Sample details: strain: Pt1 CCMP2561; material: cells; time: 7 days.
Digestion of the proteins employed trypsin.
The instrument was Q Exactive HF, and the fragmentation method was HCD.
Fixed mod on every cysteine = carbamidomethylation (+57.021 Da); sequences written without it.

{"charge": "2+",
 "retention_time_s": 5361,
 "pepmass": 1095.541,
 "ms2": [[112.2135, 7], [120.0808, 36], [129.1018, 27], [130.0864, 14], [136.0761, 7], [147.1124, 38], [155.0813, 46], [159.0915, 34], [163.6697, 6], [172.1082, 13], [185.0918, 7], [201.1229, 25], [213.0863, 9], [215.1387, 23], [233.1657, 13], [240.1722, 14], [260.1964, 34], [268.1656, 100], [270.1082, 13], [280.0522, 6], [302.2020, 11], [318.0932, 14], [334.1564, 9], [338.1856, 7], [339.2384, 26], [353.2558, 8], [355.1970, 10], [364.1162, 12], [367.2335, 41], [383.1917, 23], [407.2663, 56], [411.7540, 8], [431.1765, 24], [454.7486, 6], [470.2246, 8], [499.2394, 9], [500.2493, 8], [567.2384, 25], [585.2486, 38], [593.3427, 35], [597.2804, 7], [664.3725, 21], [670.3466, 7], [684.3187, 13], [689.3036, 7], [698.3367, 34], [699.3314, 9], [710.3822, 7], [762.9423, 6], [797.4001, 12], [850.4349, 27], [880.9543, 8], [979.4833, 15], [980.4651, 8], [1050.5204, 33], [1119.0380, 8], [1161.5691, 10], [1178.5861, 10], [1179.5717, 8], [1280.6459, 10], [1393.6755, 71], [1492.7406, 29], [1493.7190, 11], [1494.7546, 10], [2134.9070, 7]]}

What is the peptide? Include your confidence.
* LSDDPGLVNTQAEGEAWFIK, secure, 99%

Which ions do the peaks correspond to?
* 120.0808 = immonium F
* 129.1018 = y1-H2O
* 130.0864 = y1-NH3
* 147.1124 = y1
* 155.0813 = int(PG)
* 159.0915 = immonium W
* 185.0918 = int(DP-CO)
* 201.1229 = b2
* 213.0863 = int(DP)
* 260.1964 = y2
* 268.1656 = int(PGL)
* 270.1082 = int(DPG)
* 318.0932 = int(SDD)
* 334.1564 = int(WF)
* 367.2335 = int(PGLV)
* 383.1917 = int(DPGL)
* 407.2663 = y3
* 431.1765 = b4
* 567.2384 = b6-H2O
* 585.2486 = b6
* 593.3427 = y4
* 664.3725 = y5
* 698.3367 = b7
* 797.4001 = b8
* 850.4349 = y7
* 979.4833 = y8
* 1050.5204 = y9
* 1161.5691 = y10-NH3
* 1178.5861 = y10
* 1393.6755 = y12
* 1492.7406 = y13